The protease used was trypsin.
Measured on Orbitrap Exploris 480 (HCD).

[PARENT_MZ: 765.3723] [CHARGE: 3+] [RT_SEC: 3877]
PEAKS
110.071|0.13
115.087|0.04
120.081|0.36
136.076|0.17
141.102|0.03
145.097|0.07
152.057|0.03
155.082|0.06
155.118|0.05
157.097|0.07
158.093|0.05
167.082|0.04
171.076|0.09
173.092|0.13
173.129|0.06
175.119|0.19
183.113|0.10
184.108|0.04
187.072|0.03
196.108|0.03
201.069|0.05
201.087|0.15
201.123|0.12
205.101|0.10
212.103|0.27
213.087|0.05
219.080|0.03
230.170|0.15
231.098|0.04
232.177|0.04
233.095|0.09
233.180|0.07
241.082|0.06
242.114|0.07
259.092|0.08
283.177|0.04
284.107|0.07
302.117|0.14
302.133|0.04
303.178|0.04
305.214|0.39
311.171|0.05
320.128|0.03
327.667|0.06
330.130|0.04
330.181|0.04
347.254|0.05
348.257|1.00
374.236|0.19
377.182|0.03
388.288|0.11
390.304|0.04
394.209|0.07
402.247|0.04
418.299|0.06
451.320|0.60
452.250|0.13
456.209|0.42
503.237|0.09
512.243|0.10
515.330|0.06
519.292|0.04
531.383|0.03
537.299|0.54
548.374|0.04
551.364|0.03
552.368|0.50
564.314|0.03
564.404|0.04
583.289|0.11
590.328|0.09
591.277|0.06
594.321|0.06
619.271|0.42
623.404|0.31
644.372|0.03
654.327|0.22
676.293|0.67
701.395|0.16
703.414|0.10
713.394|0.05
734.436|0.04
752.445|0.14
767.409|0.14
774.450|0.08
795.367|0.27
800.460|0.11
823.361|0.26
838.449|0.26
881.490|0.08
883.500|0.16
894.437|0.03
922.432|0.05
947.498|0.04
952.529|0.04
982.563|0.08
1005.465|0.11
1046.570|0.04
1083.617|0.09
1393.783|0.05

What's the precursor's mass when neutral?
(m/z − 1.00728) × 3 = 2293.095 Da.

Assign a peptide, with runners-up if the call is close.
(+304.21)-C(+47.98)YGFVTMSTAEEATK(+304.21) (highly likely)

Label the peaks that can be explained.
Imm-F	120.081
Imm-Y	136.076
internal-TMS-H2O	302.117
internal-TAE	302.133
whole tag	305.214
internal-TMS	320.128
internal-AEE	330.130
y1+	451.320
b1+	456.209
y2+	552.368
a2+	591.277
b2+	619.271
y3+	623.404
b3+	676.293
y4-H2O+	734.436
y4+	752.445
a4+	795.367
b4+	823.361
y5+	881.490
a5+	894.437
b5+	922.432
y6+	952.529
b6-H2O+	1005.465

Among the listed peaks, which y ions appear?
y1, y2, y3, y4, y5 and y6.

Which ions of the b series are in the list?
b1, b2, b3, b4 and b5.

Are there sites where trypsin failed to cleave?
It has none.

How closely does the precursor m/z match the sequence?
m/z calculated: 765.3774. Resulting error: -6.6 ppm.